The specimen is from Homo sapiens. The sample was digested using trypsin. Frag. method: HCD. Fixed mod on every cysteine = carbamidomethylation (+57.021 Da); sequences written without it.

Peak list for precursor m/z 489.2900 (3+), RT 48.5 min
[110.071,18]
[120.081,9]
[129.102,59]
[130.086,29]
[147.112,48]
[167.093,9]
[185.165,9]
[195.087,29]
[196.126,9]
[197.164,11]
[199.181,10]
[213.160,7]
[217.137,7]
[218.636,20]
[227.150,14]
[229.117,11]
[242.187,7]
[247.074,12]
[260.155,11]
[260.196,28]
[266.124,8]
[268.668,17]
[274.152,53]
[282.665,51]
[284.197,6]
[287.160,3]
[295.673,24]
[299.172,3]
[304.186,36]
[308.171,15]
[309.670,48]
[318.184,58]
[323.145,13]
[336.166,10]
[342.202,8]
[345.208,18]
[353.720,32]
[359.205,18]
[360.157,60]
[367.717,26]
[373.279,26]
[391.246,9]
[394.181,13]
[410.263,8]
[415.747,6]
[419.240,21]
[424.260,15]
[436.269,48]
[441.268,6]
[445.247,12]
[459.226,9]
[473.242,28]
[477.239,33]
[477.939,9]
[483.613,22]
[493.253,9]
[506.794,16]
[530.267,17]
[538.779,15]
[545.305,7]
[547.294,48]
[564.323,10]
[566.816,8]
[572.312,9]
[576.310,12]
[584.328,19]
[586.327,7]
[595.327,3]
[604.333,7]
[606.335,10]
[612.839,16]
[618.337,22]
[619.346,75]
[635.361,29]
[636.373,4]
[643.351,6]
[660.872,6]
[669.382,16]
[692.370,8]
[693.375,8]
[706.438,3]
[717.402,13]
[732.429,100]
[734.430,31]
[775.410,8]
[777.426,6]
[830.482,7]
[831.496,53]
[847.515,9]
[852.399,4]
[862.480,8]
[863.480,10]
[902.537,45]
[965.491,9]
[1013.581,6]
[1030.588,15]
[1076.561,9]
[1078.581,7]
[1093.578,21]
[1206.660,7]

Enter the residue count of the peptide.
13 residues.

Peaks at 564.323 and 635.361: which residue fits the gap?
The observed gap, 71.038, agrees with the residue mass of alanine (A), 71.037.

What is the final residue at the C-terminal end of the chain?
That is lysine (K).

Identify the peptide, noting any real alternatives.
KIGHQAVLMDLIK
Estimated confidence: secure, 99%
Runners-up: -

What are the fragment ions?
m/z 147.11: y1 +K
m/z 260.20: y2 +I
m/z 373.28: y3 +L
m/z 619.35: y5 +MD
m/z 732.43: y6 +L
m/z 831.50: y7 +V
m/z 902.54: y8 +A
m/z 1030.59: y9 +Q
m/z 584.33: y10++ +H
m/z 612.84: y11++ +G
m/z 669.38: y12++ +I
m/z 242.19: b2 +KI
m/z 436.27: b4 +GH
m/z 218.64: b4++
m/z 564.32: b5 +Q
m/z 282.67: b5++
m/z 635.36: b6 +A
m/z 318.18: b6++
m/z 734.43: b7 +V
m/z 367.72: b7++
m/z 847.52: b8 +L
m/z 424.26: b8++
m/z 1093.58: b10 +MD
m/z 547.29: b10++
m/z 1206.66: b11 +L
m/z 129.10: y1-H2O
m/z 130.09: y1-NH3
m/z 506.79: y9-H2O++
m/z 604.33: y11-NH3++
m/z 660.87: y12-NH3++
m/z 419.24: b4-NH3
m/z 274.15: b5-NH3++
m/z 618.34: b6-NH3
m/z 309.67: b6-NH3++
m/z 717.40: b7-NH3
m/z 359.21: b7-NH3++
m/z 830.48: b8-NH3
m/z 415.75: b8-NH3++
m/z 1076.56: b10-NH3
m/z 538.78: b10-NH3++
m/z 595.33: b11-NH3++
m/z 706.44: a7
m/z 483.61: parent-NH3+++
m/z 167.09: int(GH-CO)
m/z 185.17: int(VL-CO)
m/z 195.09: int(GH)
m/z 213.16: int(VL)
m/z 229.12: int(DL)
m/z 247.07: int(MD)
m/z 266.12: int(HQ)
m/z 284.20: int(AVL)
m/z 299.17: int(QAV)
m/z 308.17: int(IGH)
m/z 323.15: int(GHQ)
m/z 342.20: int(DLI)
m/z 360.16: int(LMD)
m/z 394.18: int(GHQA)
m/z 459.23: int(VLMD)
m/z 473.24: int(LMDL)
m/z 110.07: immonium H

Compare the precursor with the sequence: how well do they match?
The calculated m/z comes out at 489.2902, for an error of -0.3 ppm.

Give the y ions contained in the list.
y1, y2, y3, y5, y6, y7, y8, y9, y10, y11 and y12.

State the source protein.
Sterile alpha motif domain-containing protein 3 (SAMD3, Q8N6K7), residues 49 to 61.

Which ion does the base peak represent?
The peak at m/z 732.429 is the ion y6, which here means the last 6 residues (LMDLIK), charge 1+.